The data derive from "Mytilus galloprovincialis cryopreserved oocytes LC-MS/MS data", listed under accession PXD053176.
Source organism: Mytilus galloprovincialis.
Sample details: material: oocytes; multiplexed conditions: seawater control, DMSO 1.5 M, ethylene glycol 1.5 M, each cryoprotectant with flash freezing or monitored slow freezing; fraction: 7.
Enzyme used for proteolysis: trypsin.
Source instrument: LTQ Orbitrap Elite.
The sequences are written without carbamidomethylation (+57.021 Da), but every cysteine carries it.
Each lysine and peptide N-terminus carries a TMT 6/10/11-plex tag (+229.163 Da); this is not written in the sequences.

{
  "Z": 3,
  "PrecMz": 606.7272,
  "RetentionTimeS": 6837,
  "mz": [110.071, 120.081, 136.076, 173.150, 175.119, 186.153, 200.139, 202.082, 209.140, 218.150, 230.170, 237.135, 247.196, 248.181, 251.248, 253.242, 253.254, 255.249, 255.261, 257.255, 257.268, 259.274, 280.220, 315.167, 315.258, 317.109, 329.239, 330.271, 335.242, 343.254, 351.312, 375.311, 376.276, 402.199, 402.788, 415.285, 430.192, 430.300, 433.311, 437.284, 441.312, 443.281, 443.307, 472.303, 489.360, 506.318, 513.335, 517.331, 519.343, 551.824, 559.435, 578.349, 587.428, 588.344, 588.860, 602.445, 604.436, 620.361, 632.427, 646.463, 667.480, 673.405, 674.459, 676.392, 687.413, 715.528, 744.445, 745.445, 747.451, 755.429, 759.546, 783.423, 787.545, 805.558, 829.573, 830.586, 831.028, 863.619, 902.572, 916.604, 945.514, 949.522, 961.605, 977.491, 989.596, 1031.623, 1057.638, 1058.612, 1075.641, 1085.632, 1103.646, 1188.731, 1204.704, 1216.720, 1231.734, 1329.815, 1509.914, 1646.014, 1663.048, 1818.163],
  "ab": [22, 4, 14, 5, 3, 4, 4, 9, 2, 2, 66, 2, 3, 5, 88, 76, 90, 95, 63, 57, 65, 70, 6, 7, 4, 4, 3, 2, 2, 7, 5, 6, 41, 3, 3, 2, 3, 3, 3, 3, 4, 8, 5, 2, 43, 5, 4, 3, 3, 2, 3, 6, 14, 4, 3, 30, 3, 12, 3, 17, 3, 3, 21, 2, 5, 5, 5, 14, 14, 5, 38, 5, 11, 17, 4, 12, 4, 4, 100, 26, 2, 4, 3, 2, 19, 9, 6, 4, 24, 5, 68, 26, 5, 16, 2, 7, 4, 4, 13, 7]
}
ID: DLKSSNILIK (98%)
Mods: only the fixed ones | Chemical formula: C74[13C]12H151N16[15N]3O22 | Error: +0.2 ppm | Share of listed intensity explained: 32% | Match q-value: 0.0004 | From protein: mitogen-activated protein kinase kinase kinase (MGAL_10B032833, A0A8B6GN06) | Residues: 237-246 | Species: Mytilus galloprovincialis | Precursor neutral mass: 1817.160 Da | Residues the ladder does not order: D1-S4
Assignments:
mz,ion
230.170,tag ion
315.167,int. SNI
376.276,y1
402.199,int. SSNI
415.285,y5(2+)
443.281,b4-NH3(2+)
489.360,y2
602.445,y3
715.528,y4
787.545,a3
829.573,y5
902.572,b4
916.604,y6
961.605,a5
989.596,b5
1085.632,b6-H2O
1103.646,b6
1188.731,a7
1216.720,b7
1329.815,b8
1818.163,parent